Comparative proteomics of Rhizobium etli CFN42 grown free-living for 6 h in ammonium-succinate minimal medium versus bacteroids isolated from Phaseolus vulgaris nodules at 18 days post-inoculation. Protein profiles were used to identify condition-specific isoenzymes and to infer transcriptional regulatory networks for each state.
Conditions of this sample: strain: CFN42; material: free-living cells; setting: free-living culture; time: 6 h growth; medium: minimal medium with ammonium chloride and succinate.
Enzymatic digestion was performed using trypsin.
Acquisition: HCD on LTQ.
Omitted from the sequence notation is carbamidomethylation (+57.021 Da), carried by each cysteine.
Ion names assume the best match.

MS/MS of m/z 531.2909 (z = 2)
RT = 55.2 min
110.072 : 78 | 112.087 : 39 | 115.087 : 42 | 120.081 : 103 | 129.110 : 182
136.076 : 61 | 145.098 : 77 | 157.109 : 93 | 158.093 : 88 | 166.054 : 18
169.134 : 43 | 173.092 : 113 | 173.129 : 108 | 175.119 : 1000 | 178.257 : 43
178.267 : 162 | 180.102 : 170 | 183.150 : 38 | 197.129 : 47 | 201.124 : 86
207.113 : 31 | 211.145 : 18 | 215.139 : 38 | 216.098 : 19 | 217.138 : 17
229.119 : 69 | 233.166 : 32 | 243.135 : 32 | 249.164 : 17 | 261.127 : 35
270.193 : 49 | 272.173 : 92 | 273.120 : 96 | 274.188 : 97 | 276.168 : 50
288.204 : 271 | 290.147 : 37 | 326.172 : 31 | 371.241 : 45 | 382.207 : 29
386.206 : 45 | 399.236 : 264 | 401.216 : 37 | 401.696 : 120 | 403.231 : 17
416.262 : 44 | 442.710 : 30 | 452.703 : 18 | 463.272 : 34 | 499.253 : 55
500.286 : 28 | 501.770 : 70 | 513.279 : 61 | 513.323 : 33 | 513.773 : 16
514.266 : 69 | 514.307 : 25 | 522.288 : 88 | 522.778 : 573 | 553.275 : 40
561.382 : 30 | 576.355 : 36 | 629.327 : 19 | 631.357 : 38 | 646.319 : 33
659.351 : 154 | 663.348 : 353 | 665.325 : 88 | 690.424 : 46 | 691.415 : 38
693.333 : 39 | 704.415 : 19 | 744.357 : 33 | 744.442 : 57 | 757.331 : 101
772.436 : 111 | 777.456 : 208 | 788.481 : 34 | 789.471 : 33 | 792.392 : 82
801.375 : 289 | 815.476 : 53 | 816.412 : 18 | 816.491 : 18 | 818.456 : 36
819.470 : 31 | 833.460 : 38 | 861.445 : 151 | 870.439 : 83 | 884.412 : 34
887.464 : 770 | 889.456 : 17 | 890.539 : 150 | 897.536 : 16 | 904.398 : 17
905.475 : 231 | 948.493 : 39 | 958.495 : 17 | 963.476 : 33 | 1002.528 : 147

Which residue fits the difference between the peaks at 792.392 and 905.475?
With a residue mass of 113.084, leucine or isoleucine (L/I) matches the gap of 113.083.

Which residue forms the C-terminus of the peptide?
R = arginine.

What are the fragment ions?
y1+ +R: 175.119
y2+ +D: 290.147
y3+ +L: 403.231
y5+ +PY: 663.348
y6+ +E: 792.392
y7+ +L: 905.475
b2+ +RL: 270.193
b3+ +E: 399.236
b5+ +PY: 659.351
b6+ +L: 772.436
b7+ +D: 887.464
y1-H2O+: 157.109
y1-NH3+: 158.093
y2-NH3+: 273.120
y3-NH3+: 386.206
y5-NH3+: 646.319
b3-NH3+: 382.207
b7-NH3+: 870.439
a3+: 371.241
a5+: 631.357
a6+: 744.442
precursor-H2O++: 522.288
precursor-NH3++: 522.778
int LD-CO: 201.124
int LE-CO: 215.139
int LD: 229.119
int LE: 243.135
imm(R-NH3): 112.087
imm(Y): 136.076

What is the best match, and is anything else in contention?
- RLEPYLDR 99%

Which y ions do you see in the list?
y1, y2, y3, y5, y6 and y7.